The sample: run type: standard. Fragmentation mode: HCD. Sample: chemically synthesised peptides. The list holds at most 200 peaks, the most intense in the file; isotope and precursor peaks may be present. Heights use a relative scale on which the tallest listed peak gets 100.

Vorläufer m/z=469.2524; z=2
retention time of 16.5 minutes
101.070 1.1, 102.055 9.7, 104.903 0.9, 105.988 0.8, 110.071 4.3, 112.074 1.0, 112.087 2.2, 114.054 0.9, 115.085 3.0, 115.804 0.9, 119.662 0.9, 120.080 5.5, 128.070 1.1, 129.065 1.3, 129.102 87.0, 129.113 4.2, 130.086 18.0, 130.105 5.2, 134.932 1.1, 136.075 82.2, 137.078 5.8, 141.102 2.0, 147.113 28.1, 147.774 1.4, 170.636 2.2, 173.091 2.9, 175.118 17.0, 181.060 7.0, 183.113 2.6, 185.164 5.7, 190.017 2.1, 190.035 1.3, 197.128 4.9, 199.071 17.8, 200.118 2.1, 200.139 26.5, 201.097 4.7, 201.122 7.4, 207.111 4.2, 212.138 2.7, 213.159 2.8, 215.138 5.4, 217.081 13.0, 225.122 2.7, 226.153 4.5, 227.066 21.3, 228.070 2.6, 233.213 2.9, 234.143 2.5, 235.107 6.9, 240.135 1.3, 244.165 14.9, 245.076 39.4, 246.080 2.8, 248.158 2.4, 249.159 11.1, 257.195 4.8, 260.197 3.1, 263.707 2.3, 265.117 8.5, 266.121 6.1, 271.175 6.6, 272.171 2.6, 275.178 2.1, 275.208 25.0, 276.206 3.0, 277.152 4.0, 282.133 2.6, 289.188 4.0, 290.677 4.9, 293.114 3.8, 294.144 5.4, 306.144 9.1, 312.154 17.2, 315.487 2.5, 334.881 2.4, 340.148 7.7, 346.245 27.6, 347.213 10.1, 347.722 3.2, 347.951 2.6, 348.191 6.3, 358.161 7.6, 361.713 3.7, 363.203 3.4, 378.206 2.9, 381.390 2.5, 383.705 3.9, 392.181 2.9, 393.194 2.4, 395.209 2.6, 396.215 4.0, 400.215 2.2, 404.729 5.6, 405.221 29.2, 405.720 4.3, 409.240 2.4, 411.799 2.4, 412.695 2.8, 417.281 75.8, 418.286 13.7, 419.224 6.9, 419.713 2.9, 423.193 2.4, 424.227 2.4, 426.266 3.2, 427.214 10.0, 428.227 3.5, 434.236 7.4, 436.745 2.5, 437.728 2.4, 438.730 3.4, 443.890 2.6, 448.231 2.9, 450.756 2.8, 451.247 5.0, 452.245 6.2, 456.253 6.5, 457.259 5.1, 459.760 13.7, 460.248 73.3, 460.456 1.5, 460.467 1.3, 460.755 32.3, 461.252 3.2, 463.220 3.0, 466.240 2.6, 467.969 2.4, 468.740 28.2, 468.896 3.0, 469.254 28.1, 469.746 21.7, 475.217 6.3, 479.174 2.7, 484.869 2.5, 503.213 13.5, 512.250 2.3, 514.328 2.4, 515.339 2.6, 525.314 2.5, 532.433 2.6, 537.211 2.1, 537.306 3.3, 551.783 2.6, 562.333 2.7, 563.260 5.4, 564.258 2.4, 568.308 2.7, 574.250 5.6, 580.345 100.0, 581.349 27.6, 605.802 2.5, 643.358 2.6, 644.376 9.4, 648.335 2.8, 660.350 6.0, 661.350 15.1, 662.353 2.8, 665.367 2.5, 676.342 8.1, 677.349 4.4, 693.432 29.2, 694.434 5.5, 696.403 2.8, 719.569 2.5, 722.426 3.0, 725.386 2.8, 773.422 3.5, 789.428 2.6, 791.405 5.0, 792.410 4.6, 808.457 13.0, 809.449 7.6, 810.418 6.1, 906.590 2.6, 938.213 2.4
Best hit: EDIYAAKK (99%)
Formula: C42H68N10O14
Precursor mass error: -1.5 ppm
Matched intensity: 59%
Fragment assignments:
102.06: a1
129.10: y1-H2O
130.09: y1-NH3
130.11: y1-H2O M+1
136.08: Y immonium
137.08: Y immonium M+1
147.11: y1
200.14: AK internal
207.11: YA-CO internal
217.08: a2
227.07: b2-H2O
228.07: b2-H2O M+1
235.11: YA internal
245.08: b2
246.08: b2 M+1
249.16: IY-CO internal
257.20: y2-H2O
271.18: AAK internal
275.21: y2
277.15: IY internal
290.68: y5 2+
306.14: YAA internal
340.15: b3-H2O
346.25: y3
347.21: y6 2+
348.19: IYA internal
358.16: b3
392.18: DIY internal
396.22: y7-NH3 2+
404.73: y7 2+
417.28: y4
418.29: y4 M+1
434.24: YAAK internal
460.25: parent-H2O 2+
463.22: DIYA internal
469.25: parent 2+
503.21: b4-H2O
574.25: b5-H2O
580.35: y5
581.35: y5 M+1
693.43: y6
694.43: y6 M+1
808.46: y7